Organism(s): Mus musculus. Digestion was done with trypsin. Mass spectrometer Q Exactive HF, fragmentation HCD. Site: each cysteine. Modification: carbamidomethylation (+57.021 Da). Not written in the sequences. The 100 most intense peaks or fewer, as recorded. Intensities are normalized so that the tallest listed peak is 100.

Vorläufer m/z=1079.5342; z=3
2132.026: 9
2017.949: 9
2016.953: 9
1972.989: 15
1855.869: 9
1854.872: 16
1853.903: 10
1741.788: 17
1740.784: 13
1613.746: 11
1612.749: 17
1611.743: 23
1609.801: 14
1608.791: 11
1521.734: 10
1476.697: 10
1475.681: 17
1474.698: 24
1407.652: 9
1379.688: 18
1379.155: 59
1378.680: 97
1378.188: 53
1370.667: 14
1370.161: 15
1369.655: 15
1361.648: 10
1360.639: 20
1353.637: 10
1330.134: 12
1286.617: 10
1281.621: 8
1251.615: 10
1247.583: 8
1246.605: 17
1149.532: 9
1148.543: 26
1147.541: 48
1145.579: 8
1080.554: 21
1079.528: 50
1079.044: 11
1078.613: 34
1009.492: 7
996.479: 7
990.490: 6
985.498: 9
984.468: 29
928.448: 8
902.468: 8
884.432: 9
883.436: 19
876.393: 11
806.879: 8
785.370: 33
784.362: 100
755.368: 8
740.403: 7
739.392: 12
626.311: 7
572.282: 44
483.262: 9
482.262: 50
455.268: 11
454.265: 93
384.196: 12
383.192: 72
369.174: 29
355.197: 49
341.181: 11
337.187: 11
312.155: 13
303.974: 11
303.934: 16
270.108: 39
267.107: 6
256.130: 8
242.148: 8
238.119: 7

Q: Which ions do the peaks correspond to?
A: 572.282: y4+; 784.362: y6+ +PD; 883.436: y7+ +V; 984.468: y8+ +T; 1147.541: y9+ +Y; 1246.605: y10+ +V; 1360.639: y11+ +N; 1474.698: y12+ +N; 1611.743: y13+ +H; 1740.784: y14+ +E; 1853.903: y15+ +L; 2016.953: y16+ +Y; 1378.188: y23++; 312.155: b3+ +VPD; 369.174: b4+ +G; 482.262: b5+ +L; 1369.655: y23-NH3++; 1608.791: b15-NH3+; 1972.989: b18-H2O+; 341.181: a4+; 454.265: a5+; 1079.528: p+++; 238.119: internal PSA-H2O; 242.148: internal QL; 256.130: internal PSA; 267.107: internal EH; 270.108: internal PDG; 355.197: internal GLPS; 383.192: internal PDGL; 626.311: internal PSALEQ; 384.196: internal PDGL isotope; 455.268: a5+ isotope; 483.262: b5+ isotope; 785.370: y6+ isotope; 884.432: y7+ isotope; 1148.543: y9+ isotope; 1361.648: y11+ isotope; 1370.161: y23-NH3++ isotope; 1370.667: y23-NH3++ 2nd isotope; 1378.680: y23++ isotope; 1609.801: b15-NH3+ isotope; 1612.749: y13+ isotope; 1613.746: y13+ 2nd isotope; 1741.788: y14+ isotope; 2017.949: y16+ isotope

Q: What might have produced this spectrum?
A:
- VPDGLPSALEQLYLEHNNVYTVPDSYFR: near certain, 99%

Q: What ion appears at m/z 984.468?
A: Ion y8+ is the peak at m/z 984.468: the last 8 residues (TVPDSYFR), charge 1+.

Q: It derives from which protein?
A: Fibromodulin (Fmod, P50608), residues 238 to 265.

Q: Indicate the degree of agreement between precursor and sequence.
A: By calculation the m/z is 1079.5348, which means an error of -0.6 ppm.